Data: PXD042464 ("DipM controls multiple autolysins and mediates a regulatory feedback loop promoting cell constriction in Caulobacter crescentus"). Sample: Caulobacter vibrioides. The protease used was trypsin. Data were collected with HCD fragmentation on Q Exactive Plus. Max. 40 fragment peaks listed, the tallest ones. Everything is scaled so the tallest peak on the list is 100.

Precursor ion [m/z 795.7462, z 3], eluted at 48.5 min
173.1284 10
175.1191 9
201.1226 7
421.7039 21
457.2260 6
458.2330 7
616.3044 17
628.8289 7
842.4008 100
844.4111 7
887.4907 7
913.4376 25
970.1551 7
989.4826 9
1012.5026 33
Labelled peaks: 175.1191: y1 +R | 458.2330: y4 +PAD | 616.3044: y6 +AS | 842.4008: y8 +PE | 421.7039: y8 2+ | 913.4376: y9 +A | 457.2260: y9 2+ | 1012.5026: y10 +V | 628.8289: b12-H2O 2+ | 173.1284: int TV-CO | 201.1226: int TV
Proposed peptide: ILKEFGDADIATVVAPEASPADR
Match confidence: highly likely
Alternatives: nothing close
Molecular formula: C105H169N27O36
Theoretical neutral mass: 2384.2224 Da
Explained intensity: 89%
Protein: 3-deoxy-manno-octulosonate cytidylyltransferase (CCNA_03029, A0A0H3CB80)
Position in protein: 116-138
Observed mass: 2384.217 Da
Order not shown by the fragments: I1-V13, P16-E17, A18-S19, P20-D22